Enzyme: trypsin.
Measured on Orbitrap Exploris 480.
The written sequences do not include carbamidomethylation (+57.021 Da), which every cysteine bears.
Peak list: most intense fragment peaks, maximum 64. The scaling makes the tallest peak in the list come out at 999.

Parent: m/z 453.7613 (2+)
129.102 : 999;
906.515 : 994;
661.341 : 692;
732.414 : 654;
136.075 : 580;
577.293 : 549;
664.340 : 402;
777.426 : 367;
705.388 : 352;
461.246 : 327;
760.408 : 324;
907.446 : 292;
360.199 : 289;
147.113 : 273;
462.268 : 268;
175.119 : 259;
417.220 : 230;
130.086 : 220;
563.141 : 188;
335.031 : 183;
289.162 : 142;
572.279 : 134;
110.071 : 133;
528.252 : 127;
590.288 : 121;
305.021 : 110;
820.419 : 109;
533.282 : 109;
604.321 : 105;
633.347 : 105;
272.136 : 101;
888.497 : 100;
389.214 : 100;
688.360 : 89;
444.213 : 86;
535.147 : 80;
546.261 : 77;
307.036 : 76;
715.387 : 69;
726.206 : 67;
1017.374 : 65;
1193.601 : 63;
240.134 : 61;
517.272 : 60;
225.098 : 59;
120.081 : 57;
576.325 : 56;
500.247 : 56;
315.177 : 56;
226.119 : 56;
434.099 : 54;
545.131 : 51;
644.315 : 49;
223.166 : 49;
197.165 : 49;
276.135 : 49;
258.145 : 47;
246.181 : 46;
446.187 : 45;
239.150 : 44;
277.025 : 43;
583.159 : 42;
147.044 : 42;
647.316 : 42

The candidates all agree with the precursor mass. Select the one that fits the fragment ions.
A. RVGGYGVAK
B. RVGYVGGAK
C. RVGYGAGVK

C fits best. Match counts for b and y ions: 3 for A, 2 for B and 6 for C.

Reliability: 98%
Annotation:
- y1-H2O+, 129.10
- y1-NH3+, 130.09
- imm Y, 136.08
- y1+, 147.11
- b2-NH3+, 239.15
- y2+, 246.18
- b5+, 533.28
- a6+, 576.33
- y6-NH3+, 577.29
- b6+, 604.32
- a7+, 633.35
- b7-NH3+, 644.32
- b7+, 661.34
- a8+, 732.41
- b8+, 760.41
- precursor+, 906.52